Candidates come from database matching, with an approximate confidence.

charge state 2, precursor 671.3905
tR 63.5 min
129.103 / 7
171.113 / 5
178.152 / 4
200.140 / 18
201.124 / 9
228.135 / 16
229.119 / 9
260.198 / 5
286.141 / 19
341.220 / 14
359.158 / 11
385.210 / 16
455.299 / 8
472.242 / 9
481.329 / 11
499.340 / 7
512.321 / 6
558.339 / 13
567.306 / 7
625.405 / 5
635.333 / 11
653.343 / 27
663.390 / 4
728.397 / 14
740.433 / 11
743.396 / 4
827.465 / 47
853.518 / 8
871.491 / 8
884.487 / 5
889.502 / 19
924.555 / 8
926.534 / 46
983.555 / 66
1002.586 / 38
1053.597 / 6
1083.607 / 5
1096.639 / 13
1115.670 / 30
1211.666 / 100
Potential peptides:
1. ASEAIKGAVVGIDL-[-0.9840] | near certain, 99%
Elemental formula: C59H104N16O19; Theoretical neutral mass: 1340.7664 Da; Precursor error: +0.1 ppm; Share of listed intensity explained: 60%; Protein match: Stress-70 protein, mitochondrial (HSPA9, P38646); Position in protein: 47-60; Organism: Homo sapiens
Peaks accounted for:
129.103 / 7 ?
171.113 / 5 internal AV
178.152 / 4 ?
200.140 / 18 ?
201.124 / 9 internal ID-CO
228.135 / 16 y2-H2O
229.119 / 9 internal ID
260.198 / 5 ?
286.141 / 19 internal GID
341.220 / 14 y3-H2O
359.158 / 11 b4
385.210 / 16 internal VGID
455.299 / 8 ?
472.242 / 9 b5
481.329 / 11 ?
499.340 / 7 ?
512.321 / 6 ?
558.339 / 13 ?
567.306 / 7 ?
625.405 / 5 ?
635.333 / 11 ?
653.343 / 27 ?
663.390 / 4 ?
728.397 / 14 b8
740.433 / 11 ?
743.396 / 4 ?
827.465 / 47 b9
853.518 / 8 y9-NH3
871.491 / 8 ?
884.487 / 5 ?
889.502 / 19 ?
924.555 / 8 ?
926.534 / 46 b10
983.555 / 66 b11
1002.586 / 38 ?
1053.597 / 6 ?
1083.607 / 5 ?
1096.639 / 13 b12
1115.670 / 30 ?
1211.666 / 100 b13

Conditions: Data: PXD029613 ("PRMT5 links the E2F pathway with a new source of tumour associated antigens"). The specimen is from Homo sapiens. Sample conditions: strain: HCT116; material: colon cancer cells. The workflow contained no protease digestion step. The measurements were made on Orbitrap Fusion Lumos.